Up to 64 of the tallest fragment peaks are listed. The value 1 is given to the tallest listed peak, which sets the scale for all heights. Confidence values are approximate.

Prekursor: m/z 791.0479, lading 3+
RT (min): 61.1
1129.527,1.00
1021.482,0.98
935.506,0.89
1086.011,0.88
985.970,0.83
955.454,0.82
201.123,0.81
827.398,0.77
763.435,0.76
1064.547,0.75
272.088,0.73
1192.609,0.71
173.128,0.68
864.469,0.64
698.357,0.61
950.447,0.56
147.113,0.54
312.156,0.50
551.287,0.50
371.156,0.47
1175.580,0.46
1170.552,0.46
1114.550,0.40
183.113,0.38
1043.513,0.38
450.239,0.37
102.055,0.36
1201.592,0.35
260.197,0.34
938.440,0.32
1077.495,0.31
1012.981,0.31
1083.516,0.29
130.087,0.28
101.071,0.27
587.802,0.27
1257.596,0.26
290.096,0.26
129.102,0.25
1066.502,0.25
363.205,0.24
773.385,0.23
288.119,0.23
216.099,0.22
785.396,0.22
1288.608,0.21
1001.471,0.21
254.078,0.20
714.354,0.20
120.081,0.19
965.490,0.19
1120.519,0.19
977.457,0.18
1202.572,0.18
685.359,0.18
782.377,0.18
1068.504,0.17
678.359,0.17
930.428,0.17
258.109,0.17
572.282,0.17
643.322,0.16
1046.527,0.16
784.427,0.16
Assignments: y1 +K (147.113), y2 +L (260.197), y3 +C (363.205), y4 +S (450.239), y5 +T (551.287), y6 +F (698.357), y7 +E (827.398), y8 +Q (955.454), y9 +Q (1083.516), y10 +S (1170.552), y11 +S (1257.596), y18++ (950.447), y19++ +A (985.970), y20++ +A (1021.482), y21++ +E (1086.011), y22++ +S (1129.527), b2 +LS (201.123), b7 (685.359), b8 +V (784.427), b11 +GSD (1043.513), b12 +A (1114.550), b13 +S (1201.592), b14 +S (1288.608), y1-H2O (129.102), y1-NH3 (130.087), y8-NH3 (938.440), y9-NH3 (1066.502), y19-NH3++ (977.457), y20-NH3++ (1012.981), y21-NH3++ (1077.495), y22-H2O++ (1120.519), b2-H2O (183.113), b3-H2O (312.156), a2 (173.128), int(SQ) (216.099), int(QE) (258.109), int(SEA) (288.119), imm Q (101.071), imm E (102.055), imm F (120.081)
ID: LSEAAGRVGSDASSQQEFTSCLK
Confidence: 99%
Calculated monoisotopic mass: 2370.1122 Da; Matched intensity: 67%; Bonds covered: 19 of 22; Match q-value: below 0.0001; Source protein: Peroxisomal biogenesis factor 19 (Pex19, Q8VCI5); Location: 108-130; Measured neutral mass: 2370.122 Da; Stretches of unproven order: G6-R7, G9-D11

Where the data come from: Sample from Mus musculus. Conditions of this sample: strain: C57BL/10J; extract: SDS lysate, MED FASP LysC and trypsin digest. The protease here was trypsin. Fragment spectra were generated by HCD and measured on Q Exactive HF.